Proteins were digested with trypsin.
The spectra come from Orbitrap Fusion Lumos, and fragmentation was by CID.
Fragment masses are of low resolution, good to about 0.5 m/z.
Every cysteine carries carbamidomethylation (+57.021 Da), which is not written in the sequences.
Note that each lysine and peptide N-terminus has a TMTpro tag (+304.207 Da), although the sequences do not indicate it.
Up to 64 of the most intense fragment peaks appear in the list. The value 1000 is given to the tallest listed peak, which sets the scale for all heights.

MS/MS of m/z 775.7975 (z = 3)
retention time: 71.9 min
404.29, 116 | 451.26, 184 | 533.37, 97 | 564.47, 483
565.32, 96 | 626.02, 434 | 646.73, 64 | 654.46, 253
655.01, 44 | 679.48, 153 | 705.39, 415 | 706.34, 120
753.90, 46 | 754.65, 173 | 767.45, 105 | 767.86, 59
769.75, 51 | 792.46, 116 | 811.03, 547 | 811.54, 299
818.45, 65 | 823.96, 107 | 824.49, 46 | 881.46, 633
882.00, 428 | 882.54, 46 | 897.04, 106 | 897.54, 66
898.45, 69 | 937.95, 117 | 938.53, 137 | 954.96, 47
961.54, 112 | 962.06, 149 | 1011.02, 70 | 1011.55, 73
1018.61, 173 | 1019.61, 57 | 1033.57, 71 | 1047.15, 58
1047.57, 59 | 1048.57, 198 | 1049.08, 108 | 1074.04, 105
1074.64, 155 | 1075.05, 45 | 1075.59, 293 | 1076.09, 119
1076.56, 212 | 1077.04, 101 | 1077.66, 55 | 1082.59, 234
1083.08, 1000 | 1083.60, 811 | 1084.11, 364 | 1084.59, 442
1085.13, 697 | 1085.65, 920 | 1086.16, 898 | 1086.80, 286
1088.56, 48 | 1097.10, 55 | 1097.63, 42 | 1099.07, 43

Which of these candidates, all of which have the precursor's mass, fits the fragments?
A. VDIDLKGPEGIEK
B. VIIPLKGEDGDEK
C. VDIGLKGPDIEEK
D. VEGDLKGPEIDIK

The answer is D, VEGDLKGPEIDIK.

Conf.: very strong
Assignments: 881.46 b11²⁺ | 811.03 y9²⁺ | 564.47 y2 | 626.02 b6²⁺ | 705.39 b4 | 1075.59 y7 | 654.46 b7²⁺ | 451.26 y1 | 1018.61 y6 | 754.65 y8²⁺ | 679.48 y3 | 962.06 y12²⁺ | 938.53 b12²⁺ | 706.34 b4 13C | 792.46 y4 | 404.29 b1 | 823.96 b10²⁺ | 897.04 y11²⁺ | 767.45 b9²⁺ | 533.37 b2 | 565.32 y2 13C | 818.45 b5 | 1019.61 y6 13C